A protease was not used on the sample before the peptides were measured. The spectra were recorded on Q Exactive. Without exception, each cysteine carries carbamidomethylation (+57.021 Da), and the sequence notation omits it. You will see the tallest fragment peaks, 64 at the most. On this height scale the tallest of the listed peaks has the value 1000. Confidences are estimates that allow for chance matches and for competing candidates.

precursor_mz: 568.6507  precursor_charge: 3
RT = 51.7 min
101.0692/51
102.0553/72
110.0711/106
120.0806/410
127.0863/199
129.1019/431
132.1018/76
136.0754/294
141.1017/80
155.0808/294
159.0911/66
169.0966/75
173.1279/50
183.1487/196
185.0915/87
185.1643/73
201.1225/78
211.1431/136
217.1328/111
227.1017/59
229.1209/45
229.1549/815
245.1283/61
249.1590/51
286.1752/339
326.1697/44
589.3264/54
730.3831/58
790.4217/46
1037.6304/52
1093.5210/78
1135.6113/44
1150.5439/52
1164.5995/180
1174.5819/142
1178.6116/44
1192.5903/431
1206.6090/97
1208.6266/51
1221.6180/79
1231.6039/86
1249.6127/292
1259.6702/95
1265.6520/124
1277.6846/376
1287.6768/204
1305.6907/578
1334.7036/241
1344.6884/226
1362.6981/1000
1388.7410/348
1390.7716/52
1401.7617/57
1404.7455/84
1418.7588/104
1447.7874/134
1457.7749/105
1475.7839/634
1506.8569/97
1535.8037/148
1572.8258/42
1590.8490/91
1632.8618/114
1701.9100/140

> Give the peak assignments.
y1 +I (132.1018), y2 +P (229.1549), y3 +G (286.1752), y14 (1590.8490), b2 +IP (211.1431), b5 +SYK (589.3264), b10 (1206.6090), b11 +V (1305.6907), b12 +I (1418.7588), b13 +G (1475.7839), b14 +P (1572.8258), y12-18 (1388.7410), b11-18 (1287.6768), b13-18 (1457.7749), a2 (183.1487), a10 (1178.6116), a11 (1277.6846), a12 (1390.7716), a13 (1447.7874), int(PSYKWK) (790.4217), immonium Y (136.0754), immonium W (159.0911)

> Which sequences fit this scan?
IPSYKWKTDSVIGPI
ID confidence: 99%

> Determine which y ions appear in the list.
y1, y2, y3 and y14.

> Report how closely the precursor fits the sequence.
The calculated m/z equals 568.6504; accordingly, the error equals +0.5 ppm.

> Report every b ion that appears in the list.
b2, b5, b10, b11, b12, b13 and b14.

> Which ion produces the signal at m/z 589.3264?
The ion b5 gives the peak at m/z 589.3264; it corresponds to the first 5 residues (IPSYK), charge 1+.